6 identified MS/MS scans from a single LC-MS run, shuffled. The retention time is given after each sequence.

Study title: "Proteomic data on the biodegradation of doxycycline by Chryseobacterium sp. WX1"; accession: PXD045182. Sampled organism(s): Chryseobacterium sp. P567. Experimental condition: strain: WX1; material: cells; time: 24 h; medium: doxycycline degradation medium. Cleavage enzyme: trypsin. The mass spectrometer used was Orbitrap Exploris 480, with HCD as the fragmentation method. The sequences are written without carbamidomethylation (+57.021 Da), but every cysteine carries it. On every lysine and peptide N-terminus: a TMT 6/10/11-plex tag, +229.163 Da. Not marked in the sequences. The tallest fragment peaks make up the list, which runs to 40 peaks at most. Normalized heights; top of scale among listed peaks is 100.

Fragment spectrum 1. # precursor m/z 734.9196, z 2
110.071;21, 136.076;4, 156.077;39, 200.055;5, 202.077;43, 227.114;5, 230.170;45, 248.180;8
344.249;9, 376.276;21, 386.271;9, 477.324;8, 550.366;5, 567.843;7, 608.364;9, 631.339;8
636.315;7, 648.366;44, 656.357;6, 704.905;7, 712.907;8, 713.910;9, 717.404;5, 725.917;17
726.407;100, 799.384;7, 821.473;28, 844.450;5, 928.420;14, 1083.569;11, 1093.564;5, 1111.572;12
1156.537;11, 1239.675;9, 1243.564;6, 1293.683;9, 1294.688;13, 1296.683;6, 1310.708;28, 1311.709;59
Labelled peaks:
- 376.276: y1+ +K
- 477.324: y2+ +T
- 608.364: y3+ +M
- 821.473: y5+ +NV
- 1083.569: y7+ +FD
- 386.271: b1+ +R
- 648.366: b3+ +FD
- 1093.564: b7+
- 631.339: b3-NH3+
- 844.450: b5-NH3+
- 725.917: precursor-H2O++
- 726.407: precursor-NH3++
- 230.170: intact tag
Peptide call: RFDNVMTK
Reliability: almost certain, 99%
Lower-ranked matches: none close
Recorded at 24.1 min

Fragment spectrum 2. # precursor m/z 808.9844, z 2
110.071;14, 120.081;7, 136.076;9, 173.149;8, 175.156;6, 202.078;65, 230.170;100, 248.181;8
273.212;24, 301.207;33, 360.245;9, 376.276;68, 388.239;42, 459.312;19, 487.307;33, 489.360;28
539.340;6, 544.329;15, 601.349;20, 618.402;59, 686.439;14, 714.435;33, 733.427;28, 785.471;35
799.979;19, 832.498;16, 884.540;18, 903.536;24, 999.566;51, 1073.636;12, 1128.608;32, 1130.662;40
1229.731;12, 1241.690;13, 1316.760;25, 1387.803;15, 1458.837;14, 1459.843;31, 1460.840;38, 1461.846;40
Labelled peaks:
- 376.276: y1+ +K
- 489.360: y2+ +I
- 618.402: y3+ +E
- 733.427: y4+ +D
- 832.498: y5+ +V
- 903.536: y6+ +A
- 1073.636: y8+ +GL
- 1130.662: y9+ +G
- 1229.731: y10+ +V
- 1316.760: y11+ +S
- 301.207: b1+ +A
- 388.239: b2+ +S
- 487.307: b3+ +V
- 544.329: b4+ +G
- 601.349: b5+ +G
- 714.435: b6+ +L
- 785.471: b7+ +A
- 884.540: b8+ +V
- 999.566: b9+ +D
- 1128.608: b10+ +E
- 1241.690: b11+ +I
- 273.212: a1+
- 360.245: a2+
- 459.312: a3+
- 686.439: a6+
- 799.979: precursor-H2O++
- 230.170: intact tag
Peptide call: ASVGGLAVDEIK
Reliability: almost certain, 99%
Lower-ranked matches: none close
Recorded at 33.5 min

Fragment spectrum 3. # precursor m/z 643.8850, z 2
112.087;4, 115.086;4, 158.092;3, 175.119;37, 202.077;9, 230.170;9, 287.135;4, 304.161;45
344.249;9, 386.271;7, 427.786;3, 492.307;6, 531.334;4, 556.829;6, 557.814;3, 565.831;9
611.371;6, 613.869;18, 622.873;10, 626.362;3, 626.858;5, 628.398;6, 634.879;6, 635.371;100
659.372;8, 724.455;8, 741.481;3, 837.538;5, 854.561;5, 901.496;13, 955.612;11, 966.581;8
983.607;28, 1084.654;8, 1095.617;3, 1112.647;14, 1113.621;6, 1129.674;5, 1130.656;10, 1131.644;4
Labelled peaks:
- 175.119: y1+ +R
- 304.161: y2+ +E
- 659.372: y5+ +LLE
- 901.496: y7+ +LE
- 386.271: b1+ +R
- 628.398: b3+ +LE
- 741.481: b4+ +L
- 854.561: b5+ +L
- 427.786: b5++
- 983.607: b6+ +E
- 492.307: b6++
- 1112.647: b7+ +E
- 556.829: b7++
- 158.092: y1-NH3+
- 287.135: y2-NH3+
- 611.371: b3-NH3+
- 724.455: b4-NH3+
- 837.538: b5-NH3+
- 966.581: b6-NH3+
- 1095.617: b7-NH3+
- 955.612: a6+
- 1084.654: a7+
- 634.879: precursor-H2O++
- 635.371: precursor-NH3++
- 112.087: imm. R-NH3
- 230.170: intact tag
Peptide call: RLELLEER
Reliability: almost certain, 99%
Lower-ranked matches: none close
Recorded at 26.2 min

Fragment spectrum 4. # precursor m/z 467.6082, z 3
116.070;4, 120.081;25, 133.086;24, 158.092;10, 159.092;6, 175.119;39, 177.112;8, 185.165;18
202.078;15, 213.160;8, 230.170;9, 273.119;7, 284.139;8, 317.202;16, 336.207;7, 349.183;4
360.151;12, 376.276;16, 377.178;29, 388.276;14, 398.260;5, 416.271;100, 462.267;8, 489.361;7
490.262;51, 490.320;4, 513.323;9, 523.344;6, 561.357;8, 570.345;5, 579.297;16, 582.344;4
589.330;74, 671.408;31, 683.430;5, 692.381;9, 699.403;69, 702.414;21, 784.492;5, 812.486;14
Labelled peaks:
- 175.119: y1+ +R
- 377.178: y3+ +SD
- 490.262: y4+ +I
- 589.330: y5+ +V
- 702.414: y6+ +I
- 317.202: b1+ +S
- 416.271: b2+ +V
- 513.323: b3+ +P
- 699.403: b4+ +W
- 812.486: b5+ +I
- 158.092: y1-NH3+
- 273.119: y2-NH3+
- 360.151: y3-NH3+
- 398.260: b2-H2O+
- 388.276: a2+
- 671.408: a4+
- 784.492: a5+
- 185.165: int(IV-CO)
- 213.160: int(IV)
- 284.139: int(PW)
- 159.092: imm. W
- 230.170: intact tag
Peptide call: SVPWIVISDR
Reliability: almost certain, 99%
Lower-ranked matches: none close
Recorded at 38.7 min

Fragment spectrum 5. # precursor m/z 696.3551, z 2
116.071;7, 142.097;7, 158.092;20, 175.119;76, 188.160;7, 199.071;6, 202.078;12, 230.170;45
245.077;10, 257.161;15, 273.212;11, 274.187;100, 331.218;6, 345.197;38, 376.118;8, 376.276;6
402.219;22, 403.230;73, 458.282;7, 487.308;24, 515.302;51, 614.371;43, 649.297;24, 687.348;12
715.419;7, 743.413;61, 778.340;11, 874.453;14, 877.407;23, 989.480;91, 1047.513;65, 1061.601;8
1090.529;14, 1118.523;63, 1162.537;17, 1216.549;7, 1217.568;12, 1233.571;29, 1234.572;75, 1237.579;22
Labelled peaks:
- 175.119: y1+ +R
- 274.187: y2+ +V
- 403.230: y3+ +E
- 649.297: y5+ +MD
- 778.340: y6+ +E
- 877.407: y7+ +V
- 1047.513: y9+ +GI
- 345.197: b1+ +D
- 402.219: b2+ +G
- 515.302: b3+ +I
- 614.371: b4+ +V
- 743.413: b5+ +E
- 874.453: b6+ +M
- 989.480: b7+ +D
- 1118.523: b8+ +E
- 158.092: y1-NH3+
- 257.161: y2-NH3+
- 487.308: a3+
- 715.419: a5+
- 1090.529: a8+
- 687.348: precursor-H2O++
- 245.077: int(DE)
- 376.118: int(EMD)
- 230.170: intact tag
Peptide call: DGIVEMDEVR
Reliability: almost certain, 99%
Lower-ranked matches: none close
Recorded at 27.2 min

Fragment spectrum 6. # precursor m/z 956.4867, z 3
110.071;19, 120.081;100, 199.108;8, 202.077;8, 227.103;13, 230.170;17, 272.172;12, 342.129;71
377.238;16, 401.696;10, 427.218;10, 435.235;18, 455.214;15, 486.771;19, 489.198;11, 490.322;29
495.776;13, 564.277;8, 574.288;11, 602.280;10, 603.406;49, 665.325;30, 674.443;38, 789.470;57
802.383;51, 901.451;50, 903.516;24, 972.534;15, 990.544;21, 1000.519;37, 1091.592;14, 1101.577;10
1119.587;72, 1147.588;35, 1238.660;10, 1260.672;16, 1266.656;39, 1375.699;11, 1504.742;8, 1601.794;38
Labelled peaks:
- 272.172: y2+ +PR
- 435.235: y3+ +Y
- 564.277: y4+ +E
- 665.325: y5+ +T
- 802.383: y6+ +H
- 401.696: y6++
- 901.451: y7+ +V
- 1000.519: y8+ +V
- 1147.588: y9+ +F
- 1260.672: y10+ +L
- 1375.699: y11+ +D
- 1504.742: y12+ +E
- 1601.794: y13+ +P
- 377.238: b1+ +F
- 490.322: b2+ +L
- 603.406: b3+ +L
- 674.443: b4+ +A
- 789.470: b5+ +D
- 903.516: b6+ +N
- 990.544: b7+ +S
- 1119.587: b8+ +E
- 1266.656: b9+ +F
- 972.534: b7-H2O+
- 1101.577: b8-H2O+
- 1091.592: a8+
- 1238.660: a9+
- 199.108: int(PE-CO)
- 227.103: int(PE)
- 342.129: int(PED)
- 455.214: int(PEDL)
- 489.198: int(FPED)
- 602.280: int(PEDLF)
- 110.071: imm. H
- 120.081: imm. F
- 230.170: intact tag
Peptide call: FLLADNSEFPEDLFVVHTEYPR
Reliability: almost certain, 99%
Lower-ranked matches: none close
Recorded at 42.3 min